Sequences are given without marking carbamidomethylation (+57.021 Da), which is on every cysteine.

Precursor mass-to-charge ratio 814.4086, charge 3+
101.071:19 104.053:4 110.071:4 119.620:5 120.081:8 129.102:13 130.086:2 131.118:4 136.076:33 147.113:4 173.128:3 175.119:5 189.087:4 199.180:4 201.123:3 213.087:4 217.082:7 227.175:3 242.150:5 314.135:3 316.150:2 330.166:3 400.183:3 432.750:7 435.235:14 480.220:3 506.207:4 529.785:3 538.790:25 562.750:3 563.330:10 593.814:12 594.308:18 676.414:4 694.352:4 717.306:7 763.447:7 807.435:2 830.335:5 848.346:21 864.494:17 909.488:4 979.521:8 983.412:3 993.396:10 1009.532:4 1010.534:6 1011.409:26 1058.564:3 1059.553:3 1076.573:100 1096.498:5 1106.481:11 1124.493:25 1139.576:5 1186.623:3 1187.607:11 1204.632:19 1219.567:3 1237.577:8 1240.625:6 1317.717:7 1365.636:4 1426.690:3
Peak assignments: 175.119 -> y1 +R | 435.235 -> y3 +PY | 563.330 -> y4 +K | 676.414 -> y5 +I | 763.447 -> y6 +S | 864.494 -> y7 +T | 432.750 -> y7²⁺ | 979.521 -> y8 +D | 1076.573 -> y9 +P | 538.790 -> y9²⁺ | 1204.632 -> y10 +Q | 1317.717 -> y11 +I | 717.306 -> b7 | 848.346 -> b8 +M | 1011.409 -> b9 +Y | 506.207 -> b9²⁺ | 1124.493 -> b10 +L | 562.750 -> b10²⁺ | 1237.577 -> b11 +I | 1365.636 -> b12 +Q | 1058.564 -> y9-H2O | 1059.553 -> y9-NH3 | 529.785 -> y9-H2O²⁺ | 1186.623 -> y10-H2O | 1187.607 -> y10-NH3 | 593.814 -> y10-H2O²⁺ | 594.308 -> y10-NH3²⁺ | 830.335 -> b8-H2O | 993.396 -> b9-H2O | 1106.481 -> b10-H2O | 1219.567 -> b11-H2O | 983.412 -> a9 | 1096.498 -> a10 | 173.128 -> internal SI-CO | 189.087 -> internal TS | 199.180 -> internal LI-CO | 201.123 -> internal SI | 213.087 -> internal PD | 217.082 -> internal TS(+27.99) | 227.175 -> internal LI | 242.150 -> internal IQ | 314.135 -> internal PDT | 101.071 -> Q immonium | 104.053 -> M immonium | 136.076 -> Y immonium
Best hit: KGGETS(+27.99)EMYLIQPDTSIKPYR
Confidence: very low
Other contenders: KGGET(+27.99)SEMYLIQPDTSIKPYR [very low]; (+27.99)-KGGETSEMYLIQPDTSIKPYR [very low]
Positional isomers that this scan does not fully resolve.
Precursor neutral mass: 2440.204 Da

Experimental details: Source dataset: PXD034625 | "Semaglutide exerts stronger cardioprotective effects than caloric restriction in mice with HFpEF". The material is from Mus musculus. Sample conditions: material: blood plasma. Digest: trypsin. Acquired with HCD fragmentation.